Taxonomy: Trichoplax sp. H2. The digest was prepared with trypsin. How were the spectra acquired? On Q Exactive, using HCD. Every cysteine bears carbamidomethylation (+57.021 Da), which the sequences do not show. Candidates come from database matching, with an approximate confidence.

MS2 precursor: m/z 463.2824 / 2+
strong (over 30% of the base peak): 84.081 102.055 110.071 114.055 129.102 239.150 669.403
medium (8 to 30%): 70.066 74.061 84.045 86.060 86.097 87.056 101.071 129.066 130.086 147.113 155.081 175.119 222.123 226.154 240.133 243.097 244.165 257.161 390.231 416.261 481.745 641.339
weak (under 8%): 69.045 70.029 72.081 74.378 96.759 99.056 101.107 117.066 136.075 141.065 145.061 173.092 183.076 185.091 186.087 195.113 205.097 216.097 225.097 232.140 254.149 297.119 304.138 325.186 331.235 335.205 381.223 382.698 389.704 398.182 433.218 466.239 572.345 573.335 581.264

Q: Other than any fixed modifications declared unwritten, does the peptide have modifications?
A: No, none to report.

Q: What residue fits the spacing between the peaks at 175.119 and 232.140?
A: The separation is 57.021, consistent with glycine (G) at residue mass 57.021.

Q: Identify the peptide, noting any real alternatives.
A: KQPGVAIGR, probability 99%

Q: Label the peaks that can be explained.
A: y7 (669.403), K-NH3 immonium (84.081), b2-H2O (239.150), P immonium (70.066), b2-NH3 (240.133), Q-NH3 immonium (84.045), Q immonium (101.071), L/I immonium (86.097), b2 (257.161), y4 (416.261), y1 (175.119), y7++ (335.205), a1 (101.107), V immonium (72.081), y6 (572.345), y2 (232.140), internal PGV (254.149), internal PGVA (325.186)